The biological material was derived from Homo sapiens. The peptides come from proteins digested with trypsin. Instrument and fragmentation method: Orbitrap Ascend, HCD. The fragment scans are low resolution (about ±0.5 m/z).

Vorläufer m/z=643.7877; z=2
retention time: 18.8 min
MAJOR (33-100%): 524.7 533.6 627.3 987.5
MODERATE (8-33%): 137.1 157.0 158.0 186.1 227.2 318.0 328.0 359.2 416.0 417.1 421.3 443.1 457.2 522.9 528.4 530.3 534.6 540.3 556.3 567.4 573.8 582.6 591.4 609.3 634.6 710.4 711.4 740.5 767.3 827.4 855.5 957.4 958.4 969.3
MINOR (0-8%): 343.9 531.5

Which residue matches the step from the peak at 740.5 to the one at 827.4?
The residue mass of serine (S) is 87.0, which matches the gap of 86.9.

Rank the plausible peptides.
* NANC(cam)SLPSC(cam)QK(+8) (confidence 99%)

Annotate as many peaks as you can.
137.1 -> y_1-H2O | 158.0 -> a_2 | 186.1 -> b_2 | 443.1 -> b_4-NH3 | 530.3 -> y_4 | 609.3 -> y_5-H2O | 627.3 -> y_5 | 740.5 -> y_6 | 827.4 -> y_7 | 987.5 -> y_8

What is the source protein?
Histone acetyltransferase p300 (EP300, Q09472), residues 1750 to 1760 (not unique: other genes encoding it, 1).

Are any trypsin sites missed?
Missed sites: 0.

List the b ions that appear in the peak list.
b2.